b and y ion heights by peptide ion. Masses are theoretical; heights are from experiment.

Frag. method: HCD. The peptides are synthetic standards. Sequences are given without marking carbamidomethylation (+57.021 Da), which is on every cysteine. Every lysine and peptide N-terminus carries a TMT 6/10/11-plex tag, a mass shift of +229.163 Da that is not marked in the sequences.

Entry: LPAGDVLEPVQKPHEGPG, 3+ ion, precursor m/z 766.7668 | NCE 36
173.092; 26 <y2> / 230.114; 8 <y3> / 343.254; 88 <b1> / 359.156; 6 <y4> /
440.307; 2 <b2> / 475.766; 3 <y7++> / 496.215; 15 <y5> / 511.344; 9 <b3> /
539.796; 6 <y8++> / 568.366; 7 <b4> / 589.330; 2 <y9++> / 593.268; 42 <y6> /
637.856; 28 <y10++> / 683.393; 100 <b5> / 702.378; 2 <y11++> / 758.920; 1 <y12++> /
782.461; 69 <b6> / 853.516; 18 <b12++> / 895.545; 20 <b7> / 950.526; 8 <y7> /
970.572; 2 <b14++> / 978.523; 2 <y17++> / 1024.588; 30 <b8> / 1078.584; 5 <y8> /
1121.640; 1 <b9> / 1177.653; 3 <y9> / 1220.709; 2 <b10> / 1274.705; 20 <y10> /
1348.767; 1 <b11> / 1403.748; 2 <y11>

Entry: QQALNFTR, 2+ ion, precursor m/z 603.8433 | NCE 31
175.119; 62 <y1> / 358.229; 57 <b1> / 486.287; 30 <b2> / 557.324; 57 <b3> /
650.362; 17 <y5> / 670.409; 67 <b4> / 721.399; 28 <y6> / 784.451; 100 <b5> /
849.458; 86 <y7> / 931.520; 53 <b6> / 1032.568; 62 <b7>

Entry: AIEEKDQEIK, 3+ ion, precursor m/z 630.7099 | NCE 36
301.207; 34 <b1> / 376.276; 42 <y1> / 414.291; 15 <b2> / 489.360; 24 <y2> /
515.321; 10 <b5++> / 543.334; 15 <b3> / 572.834; 100 <b6++> / 609.877; 21 <y6++> /
618.402; 11 <y3> / 636.864; 10 <b7++> / 672.377; 14 <b4> / 674.398; 23 <y7++> /
701.385; 46 <b8++> / 738.919; 20 <y8++> / 746.461; 46 <y4> / 757.927; 17 <b9++> /
795.461; 24 <y9++> / 861.488; 10 <y5> / 1144.661; 4 <b6>

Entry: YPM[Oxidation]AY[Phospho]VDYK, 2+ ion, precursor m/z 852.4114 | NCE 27
376.276; 10 <y1> / 393.234; 100 <b1> / 490.286; 2 <b2> / 539.339; 66 <y2> /
637.322; 5 <b3> / 654.366; 5 <y3> / 656.298; 33 <y8++> / 708.359; 2 <b4> /
753.434; 3 <y4> / 996.464; 2 <y5> / 1067.501; 5 <y6> / 1165.484; 24 <b7> /
1311.589; 29 <y8> / 1328.547; 3 <b8>

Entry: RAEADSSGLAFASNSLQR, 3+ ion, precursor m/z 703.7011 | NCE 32
175.119; 6 <y1> / 293.679; 2 <b3++> / 303.178; 3 <y2> / 386.711; 38 <b5++> /
416.262; 2 <y3> / 430.227; 3 <b6++> / 461.741; 2 <y8++> / 473.743; 5 <b7++> /
502.254; 31 <b8++> / 503.294; 4 <y4> / 558.796; 47 <b9++> / 594.315; 60 <b10++> /
617.337; 7 <y5> / 667.849; 19 <b11++> / 703.367; 15 <b12++> / 704.369; 100 <y6> /
746.883; 2 <b13++> / 772.415; 3 <b5> / 775.406; 26 <y7> / 803.905; 1 <b14++> /
847.421; 1 <b15++> / 922.474; 19 <y8> / 993.511; 13 <y9> / 1003.501; 7 <b8> /
1116.585; 3 <b9> / 1163.617; 1 <y11> / 1187.622; 4 <b10> / 1337.681; 2 <y13>